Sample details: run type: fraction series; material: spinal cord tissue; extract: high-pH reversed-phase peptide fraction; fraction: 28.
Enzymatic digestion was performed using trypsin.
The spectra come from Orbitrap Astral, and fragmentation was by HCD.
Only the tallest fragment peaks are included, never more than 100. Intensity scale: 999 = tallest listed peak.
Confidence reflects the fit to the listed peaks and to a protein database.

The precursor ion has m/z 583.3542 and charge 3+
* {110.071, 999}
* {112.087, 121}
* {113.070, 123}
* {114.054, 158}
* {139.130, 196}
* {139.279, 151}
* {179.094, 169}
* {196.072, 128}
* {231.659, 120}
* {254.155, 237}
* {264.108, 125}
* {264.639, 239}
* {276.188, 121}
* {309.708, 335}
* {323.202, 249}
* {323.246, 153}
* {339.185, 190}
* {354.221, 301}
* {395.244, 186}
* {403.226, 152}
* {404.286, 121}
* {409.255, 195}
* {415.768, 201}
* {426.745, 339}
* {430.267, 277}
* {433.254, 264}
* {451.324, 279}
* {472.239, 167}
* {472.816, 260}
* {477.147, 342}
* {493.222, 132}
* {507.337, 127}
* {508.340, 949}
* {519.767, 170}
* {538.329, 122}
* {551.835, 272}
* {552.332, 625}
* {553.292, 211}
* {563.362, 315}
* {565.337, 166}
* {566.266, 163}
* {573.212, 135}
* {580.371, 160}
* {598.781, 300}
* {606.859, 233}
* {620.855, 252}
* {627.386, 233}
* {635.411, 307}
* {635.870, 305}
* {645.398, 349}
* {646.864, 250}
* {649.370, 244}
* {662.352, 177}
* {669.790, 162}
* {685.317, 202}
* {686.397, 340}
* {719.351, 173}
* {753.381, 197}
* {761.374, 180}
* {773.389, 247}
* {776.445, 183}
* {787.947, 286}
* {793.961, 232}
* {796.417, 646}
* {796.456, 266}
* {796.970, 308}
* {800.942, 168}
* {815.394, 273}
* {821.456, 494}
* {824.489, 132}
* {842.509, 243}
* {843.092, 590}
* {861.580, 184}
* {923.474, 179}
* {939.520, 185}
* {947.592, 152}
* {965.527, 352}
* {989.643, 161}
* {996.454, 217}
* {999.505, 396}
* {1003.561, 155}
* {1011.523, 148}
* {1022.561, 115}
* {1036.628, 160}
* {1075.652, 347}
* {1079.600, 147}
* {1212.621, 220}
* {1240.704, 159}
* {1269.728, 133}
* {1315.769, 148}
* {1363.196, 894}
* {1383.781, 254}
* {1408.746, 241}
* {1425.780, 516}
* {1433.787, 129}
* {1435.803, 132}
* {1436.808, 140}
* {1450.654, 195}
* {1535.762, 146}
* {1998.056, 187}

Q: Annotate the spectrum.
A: 451.324 -> y1 | 508.340 -> y2 | 776.445 -> y4 | 645.398 -> b3 | 323.202 -> b3 2+ | 430.267 -> b5 2+ | 552.332 -> b7 2+ | 1240.704 -> b8 | 620.855 -> b8 2+ | 649.370 -> b9 2+ | 1269.728 -> y9-H2O | 635.870 -> y9-NH3 2+ | 627.386 -> b3-H2O | 842.509 -> b5-NH3 | 110.071 -> H immonium | 112.087 -> R-NH3 immonium

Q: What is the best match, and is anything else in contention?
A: [+304.2071]-RPSLTIMHGK[+304.2071]
Certainty: 0.98

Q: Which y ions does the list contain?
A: y1, y2 and y4.

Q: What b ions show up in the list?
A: b3, b5, b7, b8 and b9.

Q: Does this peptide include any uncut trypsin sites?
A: There are none.

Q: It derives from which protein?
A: Syntaxin-binding protein 5-like (STXBP5L, Q9Y2K9), residues 337 to 346.